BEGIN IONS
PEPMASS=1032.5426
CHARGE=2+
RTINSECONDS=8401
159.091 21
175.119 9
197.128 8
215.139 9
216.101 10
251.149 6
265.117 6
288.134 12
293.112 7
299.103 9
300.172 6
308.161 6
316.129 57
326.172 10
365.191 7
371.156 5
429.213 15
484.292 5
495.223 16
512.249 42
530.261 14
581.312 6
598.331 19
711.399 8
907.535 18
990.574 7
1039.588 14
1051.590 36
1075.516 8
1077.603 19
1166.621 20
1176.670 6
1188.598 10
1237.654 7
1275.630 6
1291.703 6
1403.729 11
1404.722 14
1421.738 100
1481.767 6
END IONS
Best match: WELTIPSAN[+0.9840]GSPVINHLSK - 99%
Molecular formula: C93H146N24O29
Share of listed intensity explained: 71%
Observed mass: 2063.071 Da
Peak assignments:
484.292 y4
598.331 y5
907.535 y8
1051.590 y10
1166.621 y11
1237.654 y12
1421.738 y14
316.129 b2
429.213 b3
530.261 b4
1403.729 y14-H2O
1404.722 y14-NH3
512.249 b4-H2O
288.134 a2
197.128 internal PV
215.139 internal LT
251.149 internal HL
365.191 internal INH
371.156 internal PSAN[+0.9840]
159.091 imm(W)

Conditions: Sample origin: Schistosoma mansoni. Sample conditions: material: male head; time: adult, 45 days after mouse infection; sex: male. Digest: trypsin.